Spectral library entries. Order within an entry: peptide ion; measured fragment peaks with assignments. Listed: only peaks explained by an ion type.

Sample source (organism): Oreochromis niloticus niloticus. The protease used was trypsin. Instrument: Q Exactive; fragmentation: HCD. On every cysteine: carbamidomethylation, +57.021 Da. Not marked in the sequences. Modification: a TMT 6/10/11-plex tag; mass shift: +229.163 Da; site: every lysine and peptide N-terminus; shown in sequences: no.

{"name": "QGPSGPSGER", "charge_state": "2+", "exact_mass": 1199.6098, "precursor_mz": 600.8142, "mz": [102.056,112.087,155.082,157.098,157.109,158.093,159.077,167.082,175.119,185.092,187.072,224.104,230.170,242.114,287.135,304.161,330.235,344.157,358.229,361.184,371.157,387.256,415.251,528.242,545.270,581.325,585.263,591.807,592.303,628.363,638.347,656.358,689.322,769.352,786.376,812.447,825.386,826.373,840.442,843.397,879.454,897.465,998.511,1026.498], "intensity": [9,17,6,5,5,24,3,5,97,2,7,11,100,8,3,5,45,12,78,8,5,3,39,9,10,3,11,28,30,8,3,47,2,3,30,8,3,8,15,79,2,13,9,25], "assignment": ["Imm-E","Imm-R-NH3","internal-GP","internal-PS-CO","y_1-H2O","y_1-NH3","internal-GE-CO","internal-PS-H2O","y_1","internal-PS","internal-GE","internal-GPS-H2O","cleaved tag","internal-GPS","y_2-NH3","y_2","a_1","y_3-NH3","b_1","y_3","internal-PSGE","a_2","b_2","y_5-NH3","y_5","b_4-H2O","y_6-NH3","parent-H2O^2+","parent-NH3^2+","a_5","b_5-H2O","b_5","y_7","y_8-NH3","y_8","a_7","y_9-H2O","y_9-NH3","b_7","y_9","b_8-H2O","b_8","a_9","b_9"]}
Probability correct: 99%

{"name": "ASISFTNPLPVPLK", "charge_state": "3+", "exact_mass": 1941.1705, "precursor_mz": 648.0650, "mz": [120.081,169.133,173.128,183.149,197.128,198.087,201.123,207.113,211.144,212.103,216.098,230.170,235.107,273.212,293.709,294.180,301.207,376.275,388.239,473.328,483.313,489.359,501.323,560.360,568.402,570.345,586.412,588.355,685.480,707.428,717.412,735.424,782.533,808.472,818.460,836.471,922.518,932.503,950.513,1047.563,1160.648], "intensity": [45,27,3,24,13,3,2,3,6,2,8,34,1,2,17,2,5,45,9,4,2,13,17,1,2,11,100,29,6,3,5,16,46,2,15,14,6,7,46,2,2], "assignment": ["Imm-F","internal-PV-CO","internal-SI-CO","internal-PL-CO","internal-PV","internal-TN-H2O","internal-SI","internal-SF-CO","internal-PL","internal-NP","internal-TN","cleaved tag","internal-SF","a_1","y_3^2+","internal-PVP","b_1","y_1","b_2","a_3","b_3-H2O","y_2","b_3","a_4","y_3-H2O","b_4-H2O","y_3","b_4","y_4","a_5","b_5-H2O","b_5","y_5","a_6","b_6-H2O","b_6","a_7","b_7-H2O","b_7","b_8","b_9"]}
Probability correct: 99%